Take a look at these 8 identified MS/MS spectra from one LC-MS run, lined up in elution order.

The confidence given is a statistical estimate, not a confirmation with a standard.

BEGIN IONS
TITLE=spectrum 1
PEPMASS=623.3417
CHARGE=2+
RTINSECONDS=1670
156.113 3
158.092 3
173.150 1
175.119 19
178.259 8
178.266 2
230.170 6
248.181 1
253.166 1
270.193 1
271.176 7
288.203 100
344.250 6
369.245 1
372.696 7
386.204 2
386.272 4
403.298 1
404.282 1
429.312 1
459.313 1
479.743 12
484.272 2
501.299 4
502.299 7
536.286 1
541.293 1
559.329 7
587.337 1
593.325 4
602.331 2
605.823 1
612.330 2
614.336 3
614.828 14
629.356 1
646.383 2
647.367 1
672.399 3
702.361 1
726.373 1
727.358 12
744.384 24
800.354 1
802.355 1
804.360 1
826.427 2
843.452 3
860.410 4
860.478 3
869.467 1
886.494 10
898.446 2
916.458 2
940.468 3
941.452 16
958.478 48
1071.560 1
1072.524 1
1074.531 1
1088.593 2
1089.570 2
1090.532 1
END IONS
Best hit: (tmt)-RDGADVDLR
Est. probability: 99%
Identified fragments: 158.092 y1-NH3, 175.119 y1, 230.170 whole tag, 270.193 y2-H2O, 271.176 y2-NH3, 288.203 y2, 372.696 b5++, 386.204 y3-NH3, 386.272 b1, 479.743 b7++, 484.272 b2-NH3, 501.299 b2, 502.299 y4, 536.286 b8++, 541.293 b3-NH3, 612.330 b4-NH3, 614.336 precursor-H2O++, 614.828 precursor-NH3++, 629.356 b4, 726.373 b5-H2O, 727.358 b5-NH3, 744.384 b5, 826.427 b6-NH3, 843.452 b6, 860.410 y8, 940.468 b7-H2O, 941.452 b7-NH3, 958.478 b7, 1071.560 b8

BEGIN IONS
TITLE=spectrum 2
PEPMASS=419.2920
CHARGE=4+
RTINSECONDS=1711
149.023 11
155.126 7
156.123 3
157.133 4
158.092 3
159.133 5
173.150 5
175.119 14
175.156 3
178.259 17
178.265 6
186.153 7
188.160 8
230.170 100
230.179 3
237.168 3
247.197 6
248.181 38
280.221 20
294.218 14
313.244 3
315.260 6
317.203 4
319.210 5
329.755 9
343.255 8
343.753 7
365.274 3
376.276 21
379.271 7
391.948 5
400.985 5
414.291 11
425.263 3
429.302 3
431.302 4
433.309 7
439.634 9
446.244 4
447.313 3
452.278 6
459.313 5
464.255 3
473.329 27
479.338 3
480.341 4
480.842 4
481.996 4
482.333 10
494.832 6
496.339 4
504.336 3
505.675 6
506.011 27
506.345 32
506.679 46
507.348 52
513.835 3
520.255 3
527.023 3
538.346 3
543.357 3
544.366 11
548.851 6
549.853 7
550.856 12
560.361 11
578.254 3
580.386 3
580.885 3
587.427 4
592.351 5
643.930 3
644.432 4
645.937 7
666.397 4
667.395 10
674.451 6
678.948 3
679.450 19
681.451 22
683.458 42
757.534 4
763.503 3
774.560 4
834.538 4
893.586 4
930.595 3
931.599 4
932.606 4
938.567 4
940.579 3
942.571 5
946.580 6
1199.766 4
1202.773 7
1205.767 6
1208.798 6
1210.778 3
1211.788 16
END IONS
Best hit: (tmt)-K(tmt)VAK(tmt)SPK(tmt)
Est. probability: 90%
Identified fragments: 230.170 whole tag, 237.168 y2++, 294.218 b1++, 343.753 b2++, 376.276 y1, 379.271 b3++, 459.313 y4++, 473.329 y2, 494.832 y5++, 544.366 y6++, 560.361 y3, 587.427 b1, 757.534 b3

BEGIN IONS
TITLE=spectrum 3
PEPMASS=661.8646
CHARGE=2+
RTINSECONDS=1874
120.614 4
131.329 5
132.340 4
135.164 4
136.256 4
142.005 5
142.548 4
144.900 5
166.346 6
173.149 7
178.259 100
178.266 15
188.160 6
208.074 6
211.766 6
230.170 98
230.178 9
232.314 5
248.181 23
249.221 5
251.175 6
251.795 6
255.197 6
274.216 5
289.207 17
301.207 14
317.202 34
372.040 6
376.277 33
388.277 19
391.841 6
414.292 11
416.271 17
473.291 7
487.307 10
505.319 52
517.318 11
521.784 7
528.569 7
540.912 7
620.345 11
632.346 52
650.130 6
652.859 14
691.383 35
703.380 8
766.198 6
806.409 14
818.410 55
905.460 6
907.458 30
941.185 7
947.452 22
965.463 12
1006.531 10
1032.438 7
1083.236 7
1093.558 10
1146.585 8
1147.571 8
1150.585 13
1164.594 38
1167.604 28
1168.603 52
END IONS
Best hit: (tmt)-SVTDADEK(tmt)
Est. probability: 99%
Identified fragments: 230.170 whole tag, 289.207 a1, 317.202 b1, 376.277 y1, 388.277 a2, 416.271 b2, 487.307 y2-H2O, 505.319 y2, 517.318 b3, 620.345 y3, 632.346 b4, 652.859 precursor-H2O++, 691.383 y4, 703.380 b5, 806.409 y5, 818.410 b6, 907.458 y6, 947.452 b7, 1006.531 y7

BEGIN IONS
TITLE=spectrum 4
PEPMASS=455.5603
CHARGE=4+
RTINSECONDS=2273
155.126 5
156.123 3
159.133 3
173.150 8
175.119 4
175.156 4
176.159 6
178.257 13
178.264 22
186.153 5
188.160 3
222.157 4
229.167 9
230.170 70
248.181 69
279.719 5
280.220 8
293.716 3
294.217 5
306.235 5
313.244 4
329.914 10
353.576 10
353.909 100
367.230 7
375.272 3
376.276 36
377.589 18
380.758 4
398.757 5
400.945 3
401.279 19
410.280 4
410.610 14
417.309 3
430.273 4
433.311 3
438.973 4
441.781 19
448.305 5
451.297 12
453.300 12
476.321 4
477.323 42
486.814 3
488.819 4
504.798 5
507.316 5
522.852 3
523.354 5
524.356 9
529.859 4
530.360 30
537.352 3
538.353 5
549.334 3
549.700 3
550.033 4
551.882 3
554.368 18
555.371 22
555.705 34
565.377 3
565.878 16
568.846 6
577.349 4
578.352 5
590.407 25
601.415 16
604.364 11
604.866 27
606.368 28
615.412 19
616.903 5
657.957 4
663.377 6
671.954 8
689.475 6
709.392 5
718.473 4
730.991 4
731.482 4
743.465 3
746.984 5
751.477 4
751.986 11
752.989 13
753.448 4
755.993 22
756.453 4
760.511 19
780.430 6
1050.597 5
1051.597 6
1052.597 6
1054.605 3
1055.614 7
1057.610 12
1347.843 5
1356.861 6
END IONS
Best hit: (tmt)-K(tmt)K(tmt)DAVLTK(tmt)
Est. probability: 99%
Identified fragments: 230.170 whole tag, 294.217 b1++, 353.909 b3+++, 376.276 y1, 377.589 b4+++, 380.758 y5++, 410.610 b5+++, 448.305 b6+++, 477.323 y2, 530.360 b3++, 565.878 b4++, 590.407 y3, 615.412 b5++, 616.903 y7++, 671.954 b6++, 689.475 y4, 760.511 y5

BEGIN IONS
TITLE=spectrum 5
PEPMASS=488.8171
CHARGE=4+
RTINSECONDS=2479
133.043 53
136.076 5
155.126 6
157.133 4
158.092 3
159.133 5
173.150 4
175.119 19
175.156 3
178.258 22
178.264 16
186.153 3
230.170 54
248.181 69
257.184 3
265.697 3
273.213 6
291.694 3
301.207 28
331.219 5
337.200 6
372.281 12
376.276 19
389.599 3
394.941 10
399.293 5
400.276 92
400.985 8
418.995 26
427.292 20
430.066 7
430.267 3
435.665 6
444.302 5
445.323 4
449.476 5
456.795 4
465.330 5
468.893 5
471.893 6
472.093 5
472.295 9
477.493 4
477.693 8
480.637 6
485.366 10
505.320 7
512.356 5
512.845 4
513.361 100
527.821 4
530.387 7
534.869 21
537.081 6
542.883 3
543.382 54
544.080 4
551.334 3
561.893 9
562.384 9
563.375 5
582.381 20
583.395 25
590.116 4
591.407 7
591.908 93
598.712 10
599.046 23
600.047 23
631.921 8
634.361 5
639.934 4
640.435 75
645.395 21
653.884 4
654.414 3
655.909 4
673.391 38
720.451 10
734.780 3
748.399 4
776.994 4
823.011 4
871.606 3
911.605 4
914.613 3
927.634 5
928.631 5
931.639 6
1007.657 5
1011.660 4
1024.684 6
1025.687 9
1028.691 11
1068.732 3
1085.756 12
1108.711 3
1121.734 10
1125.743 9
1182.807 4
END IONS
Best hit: (tmt)-AVLC(cam)PPPVK(tmt)K(tmt)R
Est. probability: 99%
Identified fragments: 133.043 imm. C(cam), 158.092 y1-NH3, 175.119 y1, 230.170 whole tag, 273.213 a1, 301.207 b1, 372.281 a2, 394.941 y6+++, 400.276 b2, 427.292 y7+++, 445.323 y3++, 480.637 y8+++, 485.366 a3, 513.361 b3, 534.869 y5-NH3++, 543.382 y5++, 583.395 y6-NH3++, 591.908 y6++, 631.921 y7-NH3++, 640.435 y7++, 645.395 a4, 673.391 b4, 720.451 y8++, 776.994 y9++, 1068.732 y5-NH3, 1085.756 y5, 1182.807 y6

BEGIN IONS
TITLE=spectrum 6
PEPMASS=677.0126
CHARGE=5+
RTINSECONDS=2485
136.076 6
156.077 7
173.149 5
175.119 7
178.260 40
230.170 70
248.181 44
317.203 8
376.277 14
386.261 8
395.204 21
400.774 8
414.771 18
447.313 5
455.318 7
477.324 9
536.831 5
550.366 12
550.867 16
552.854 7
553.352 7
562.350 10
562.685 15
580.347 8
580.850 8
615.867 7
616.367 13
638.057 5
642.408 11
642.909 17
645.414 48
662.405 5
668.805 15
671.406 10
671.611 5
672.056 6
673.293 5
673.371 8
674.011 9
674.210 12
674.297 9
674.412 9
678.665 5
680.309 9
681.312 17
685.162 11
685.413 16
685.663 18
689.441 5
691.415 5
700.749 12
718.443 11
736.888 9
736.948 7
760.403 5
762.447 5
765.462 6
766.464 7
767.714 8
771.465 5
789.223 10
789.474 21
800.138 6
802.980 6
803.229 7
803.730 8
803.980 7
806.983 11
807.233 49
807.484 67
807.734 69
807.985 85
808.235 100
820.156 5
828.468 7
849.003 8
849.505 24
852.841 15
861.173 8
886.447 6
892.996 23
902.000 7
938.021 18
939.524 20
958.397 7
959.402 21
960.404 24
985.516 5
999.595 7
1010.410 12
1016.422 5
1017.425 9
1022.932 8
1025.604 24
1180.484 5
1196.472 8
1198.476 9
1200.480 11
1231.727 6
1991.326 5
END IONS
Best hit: (tmt)-SGPK(tmt)PFSAPK(tmt)PQTSPSPK(tmt)PATK(tmt)
Est. probability: 90%
Identified fragments: 230.170 whole tag, 317.203 b1, 376.277 y1, 414.771 b4++, 477.324 y2, 536.831 b6++, 550.366 y6++, 550.867 y6++ isotope, 562.350 b10+++, 562.685 b10+++ isotope, 580.347 b7++, 580.850 b7++ isotope, 615.867 b8++, 642.408 y8++, 642.909 y8++ isotope, 645.414 y4, 849.003 y12++
Another precursor seems to contribute: (tmt)-DGYDYDGYR (2+, m/z 676.80): 175.119 y1, 395.204 y3, 673.293 y5, 680.309 b4, 958.397 b6

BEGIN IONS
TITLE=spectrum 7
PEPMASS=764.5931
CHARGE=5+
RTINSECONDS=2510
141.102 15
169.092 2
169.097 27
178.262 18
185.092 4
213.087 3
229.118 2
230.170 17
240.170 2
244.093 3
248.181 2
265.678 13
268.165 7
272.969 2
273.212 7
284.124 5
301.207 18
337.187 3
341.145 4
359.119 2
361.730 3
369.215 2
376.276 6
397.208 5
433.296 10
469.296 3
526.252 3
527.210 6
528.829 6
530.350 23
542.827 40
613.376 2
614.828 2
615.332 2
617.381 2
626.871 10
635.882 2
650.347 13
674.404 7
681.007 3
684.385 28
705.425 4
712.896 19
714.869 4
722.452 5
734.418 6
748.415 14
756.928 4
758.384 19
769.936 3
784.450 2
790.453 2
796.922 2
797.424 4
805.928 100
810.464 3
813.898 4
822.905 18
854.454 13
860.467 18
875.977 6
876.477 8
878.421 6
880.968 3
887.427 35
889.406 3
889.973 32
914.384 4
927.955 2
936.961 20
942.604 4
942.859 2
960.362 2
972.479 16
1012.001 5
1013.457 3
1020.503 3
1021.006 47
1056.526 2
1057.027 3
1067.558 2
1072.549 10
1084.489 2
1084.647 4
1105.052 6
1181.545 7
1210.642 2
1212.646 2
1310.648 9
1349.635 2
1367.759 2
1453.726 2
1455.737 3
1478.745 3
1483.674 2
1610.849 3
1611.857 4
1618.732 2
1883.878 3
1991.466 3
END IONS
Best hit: (tmt)-APAPRPPPAPADGADPAPAVEESEARPDGEGSPGK(tmt)
Est. probability: 99%
Identified fragments: 141.102 int(PA-CO), 169.097 int(PA), 185.092 int(SP), 213.087 int(DP), 229.118 int(VE), 230.170 whole tag, 244.093 int(ADG), 265.678 y3++, 268.165 int(PAV), 273.212 a1, 284.124 int(PAD), 301.207 b1, 337.187 int(PAPA), 341.145 int(PADG), 359.119 int(DGAD), 361.730 b5++, 376.276 y1, 397.208 int(PAVE), 433.296 y2, 469.296 b3, 526.252 int(PAVEE), 527.210 int(PADGAD), 530.350 y3, 542.827 b9++, 614.828 y10++, 615.332 y10++ isotope, 617.381 y4, 626.871 b11++, 650.347 y11++, 674.404 y5, 681.007 y18+++, 684.385 b12++, 705.425 b5-NH3, 712.896 b13++, 714.869 y12++, 722.452 b5, 748.415 b14++, 758.384 y13++, 796.922 b15-H2O++, 797.424 b15-H2O++ isotope, 805.928 b15++, 813.898 y14-H2O++, 822.905 y14++, 854.454 b16++, 860.467 y7, 878.421 y15-H2O++, 880.968 b17-H2O++, 887.427 y15++, 889.973 b17++, 927.955 y16-H2O++, 936.961 y16++, 972.479 y17++, 1012.001 y18-H2O++, 1021.006 y18++, 1056.526 y19++, 1057.027 y19++ isotope, 1072.549 y9, 1084.647 b9, 1105.052 y20++, 1210.642 y10-H2O, 1367.759 b12, 1610.849 b15, 1611.857 b15 isotope

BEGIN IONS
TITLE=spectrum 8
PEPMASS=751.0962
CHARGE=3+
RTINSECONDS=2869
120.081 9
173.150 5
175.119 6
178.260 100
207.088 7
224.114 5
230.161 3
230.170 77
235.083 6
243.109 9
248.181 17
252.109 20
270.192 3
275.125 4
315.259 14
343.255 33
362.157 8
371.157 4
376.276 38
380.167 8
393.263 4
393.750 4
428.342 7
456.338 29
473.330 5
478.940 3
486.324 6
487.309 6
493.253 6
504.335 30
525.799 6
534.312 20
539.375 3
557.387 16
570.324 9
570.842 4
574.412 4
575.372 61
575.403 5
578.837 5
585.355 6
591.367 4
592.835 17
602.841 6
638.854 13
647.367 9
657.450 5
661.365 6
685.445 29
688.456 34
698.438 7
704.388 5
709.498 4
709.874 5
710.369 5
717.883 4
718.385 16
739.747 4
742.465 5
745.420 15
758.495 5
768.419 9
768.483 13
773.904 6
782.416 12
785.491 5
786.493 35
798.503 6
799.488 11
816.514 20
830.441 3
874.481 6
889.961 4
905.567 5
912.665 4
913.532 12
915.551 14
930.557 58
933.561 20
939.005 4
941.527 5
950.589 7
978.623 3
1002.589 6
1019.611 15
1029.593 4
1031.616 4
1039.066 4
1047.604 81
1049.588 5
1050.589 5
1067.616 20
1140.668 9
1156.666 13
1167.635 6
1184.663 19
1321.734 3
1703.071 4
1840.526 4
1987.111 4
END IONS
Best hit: (tmt)-LITQTFNHHNQLAQK(tmt)
Est. probability: 99%
Identified fragments: 120.081 imm. F, 224.114 int(NH-CO), 230.170 whole tag, 243.109 int(NQ), 252.109 int(NH), 275.125 int(HH), 315.259 a1, 343.255 b1, 376.276 y1, 380.167 int(HNQ), 428.342 a2, 456.338 b2, 486.324 y2-H2O, 487.309 y2-NH3, 493.253 int(HNQL), 504.335 y2, 525.799 y7-NH3++, 534.312 y7++, 539.375 b3-H2O, 557.387 b3, 575.372 y3, 592.835 b8++, 602.841 y8++, 657.450 a4, 661.365 b9++, 685.445 b4, 688.456 y4, 709.874 b10-NH3++, 718.385 b10++, 745.420 precursor-NH3+++, 758.495 a5, 768.483 b5-H2O, 773.904 b11-NH3++, 782.416 b11++, 786.493 b5, 799.488 y5-NH3, 816.514 y5, 830.441 b12-NH3++, 874.481 b13++, 889.961 y13-NH3++, 905.567 a6, 913.532 y6-NH3, 915.551 b6-H2O, 930.557 y6, 933.561 b6, 1019.611 a7, 1029.593 b7-H2O, 1047.604 b7, 1050.589 y7-NH3, 1067.616 y7, 1156.666 a8, 1167.635 b8-NH3, 1184.663 b8, 1321.734 b9

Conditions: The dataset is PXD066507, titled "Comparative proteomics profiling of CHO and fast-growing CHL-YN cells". This sample is of Cricetulus griseus origin. The sample: tmt channels: CHO-K1-IgG cells, CHL-YN-IgG cells, lung tissue (triplicates); fraction: 23. The peptides come from proteins digested with trypsin. Instrument used: Orbitrap Fusion Lumos. Fragmentation used: HCD.